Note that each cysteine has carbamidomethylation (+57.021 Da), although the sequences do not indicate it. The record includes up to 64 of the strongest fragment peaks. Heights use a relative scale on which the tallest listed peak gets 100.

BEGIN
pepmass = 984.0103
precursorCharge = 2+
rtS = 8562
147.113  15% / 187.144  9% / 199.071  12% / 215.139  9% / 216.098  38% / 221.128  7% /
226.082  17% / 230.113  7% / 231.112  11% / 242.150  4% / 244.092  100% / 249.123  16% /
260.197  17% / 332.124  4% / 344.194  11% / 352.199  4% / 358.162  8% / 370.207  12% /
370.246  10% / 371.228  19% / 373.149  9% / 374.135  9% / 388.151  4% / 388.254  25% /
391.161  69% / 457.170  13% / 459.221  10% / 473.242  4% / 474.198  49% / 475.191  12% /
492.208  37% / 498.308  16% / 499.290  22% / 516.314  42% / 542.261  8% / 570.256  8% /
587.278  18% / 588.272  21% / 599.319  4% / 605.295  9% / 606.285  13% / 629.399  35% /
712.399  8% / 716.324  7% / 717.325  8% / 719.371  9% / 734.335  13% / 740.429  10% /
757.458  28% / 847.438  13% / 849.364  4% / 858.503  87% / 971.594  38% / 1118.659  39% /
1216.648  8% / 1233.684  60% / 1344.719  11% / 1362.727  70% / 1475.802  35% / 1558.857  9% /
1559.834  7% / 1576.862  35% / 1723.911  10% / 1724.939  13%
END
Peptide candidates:
1) NEFTLEDFLTQIQQLK | confident, 99%
Modifications: none
Chemical formula: C89H139N21O29
Calculated monoisotopic mass: 1966.0048 Da
Backbone bonds with an ion: 14 of 15
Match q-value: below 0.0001
Source protein: Signal recognition particle protein (ffh, A0A150WJS2)
Position in protein: 325-340
Taxon: Bdellovibrio bacteriovorus
Observed mass: 1966.006 Da
Residues whose order the peaks leave open: N1-E2
What each peak is: 147.11 -> y1 | 187.14 -> internal-TL-CO | 215.14 -> internal-TL | 216.10 -> a2 | 221.13 -> internal-FT-CO | 226.08 -> b2-H2O | 230.11 -> internal-TQ | 231.11 -> internal-FT-H2O | 242.15 -> internal-QI | 244.09 -> b2 | 249.12 -> internal-FT | 260.20 -> y2 | 358.16 -> internal-LED | 370.21 -> internal-QIQ | 370.25 -> y3-H2O | 371.23 -> y3-NH3 | 373.15 -> b3-H2O | 374.14 -> b3-NH3 | 388.25 -> y3 | 391.16 -> b3 | 474.20 -> b4-H2O | 492.21 -> b4 | 499.29 -> y4-NH3 | 516.31 -> y4 | 587.28 -> b5-H2O | 588.27 -> b5-NH3 | 605.30 -> b5 | 629.40 -> y5 | 716.32 -> b6-H2O | 734.34 -> b6 | 740.43 -> y6-NH3 | 757.46 -> y6 | 849.36 -> b7 | 858.50 -> y7 | 971.59 -> y8 | 1118.66 -> y9 | 1216.65 -> y10-NH3 | 1233.68 -> y10 | 1344.72 -> y11-H2O | 1362.73 -> y11 | 1475.80 -> y12 | 1558.86 -> y13-H2O | 1559.83 -> y13-NH3 | 1576.86 -> y13 | 1723.91 -> y14

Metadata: Recorded for this sample: organism: Bdellovibrio bacteriovorus; material: cells; extract: whole cell extract; method: Q Exactive, HCD, 120 min gradient. Proteins were digested with trypsin. Precursor fragmentation: HCD.